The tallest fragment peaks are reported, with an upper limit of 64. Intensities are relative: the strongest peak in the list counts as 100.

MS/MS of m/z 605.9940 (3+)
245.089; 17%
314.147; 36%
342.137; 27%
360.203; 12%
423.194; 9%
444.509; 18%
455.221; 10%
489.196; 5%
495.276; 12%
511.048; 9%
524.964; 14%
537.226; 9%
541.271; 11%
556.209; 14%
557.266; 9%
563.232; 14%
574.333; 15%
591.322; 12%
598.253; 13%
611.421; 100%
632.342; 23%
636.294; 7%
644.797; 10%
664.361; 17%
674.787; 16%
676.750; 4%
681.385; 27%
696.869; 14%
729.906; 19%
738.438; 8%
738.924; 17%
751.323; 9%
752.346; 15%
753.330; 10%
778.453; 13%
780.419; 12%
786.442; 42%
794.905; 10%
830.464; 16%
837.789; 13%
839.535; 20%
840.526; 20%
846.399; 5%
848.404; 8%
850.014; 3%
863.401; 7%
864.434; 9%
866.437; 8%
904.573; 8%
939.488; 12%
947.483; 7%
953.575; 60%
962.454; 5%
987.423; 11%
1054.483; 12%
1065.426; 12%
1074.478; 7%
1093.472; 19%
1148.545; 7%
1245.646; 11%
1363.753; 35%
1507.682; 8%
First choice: D[-18.0106]FPLVDGHNDLPLLLR
Estimated confidence: 40%
Precursor neutral mass: 1814.960 Da
Peak labels:
m/z 611.42: y5+
m/z 839.54: y7+
m/z 953.58: y8+
m/z 574.33: y10++
m/z 681.39: y12++
m/z 786.44: y14++
m/z 245.09: b2+
m/z 455.22: b4+
m/z 863.40: b8+
m/z 1245.65: y11-NH3+
m/z 423.19: b8-H2O++
m/z 1074.48: b10-H2O+
m/z 314.15: a3+

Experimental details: Sample source (organism): Mus musculus. Experimental condition: material: sperm from caudal epididymis; time: 8 weeks old; multiplexed genotypes: Tmem232 knockout and wild type. The enzyme used for digestion was trypsin. MS used: timsTOF Pro. Fragment peaks have been charge-reduced to 1+ wherever their charge could be determined.